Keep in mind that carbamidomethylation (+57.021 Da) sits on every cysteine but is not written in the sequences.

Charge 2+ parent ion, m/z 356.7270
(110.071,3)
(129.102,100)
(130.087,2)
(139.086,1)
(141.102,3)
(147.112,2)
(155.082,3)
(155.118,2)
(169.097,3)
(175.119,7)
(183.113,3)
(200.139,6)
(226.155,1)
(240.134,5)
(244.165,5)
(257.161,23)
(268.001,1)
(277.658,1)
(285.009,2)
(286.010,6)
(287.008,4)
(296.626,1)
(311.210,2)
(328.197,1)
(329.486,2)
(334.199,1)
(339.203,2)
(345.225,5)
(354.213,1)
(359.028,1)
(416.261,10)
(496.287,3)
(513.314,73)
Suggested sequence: AKPAAVR (prob. 95%)
Explained intensity: 51%
Bonds covered: 4 of 6
Ions assigned: {"internal PA-CO": 141.102, "internal PA": 169.097, "y1": 175.119, "b2-NH3": 183.113, "b2": 200.139, "internal KP": 226.155, "internal PAA": 240.134, "y5++": 257.161, "y3-NH3": 328.197, "internal PAAV": 339.203, "y3": 345.225, "y4": 416.261, "y5-NH3": 496.287, "y5": 513.314}

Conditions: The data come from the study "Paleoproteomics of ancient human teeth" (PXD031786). The sample is from Homo sapiens. Conditions of this sample: material: ancient tooth. The peptides result from digestion with trypsin. The peptides were measured on Orbitrap Exploris 480.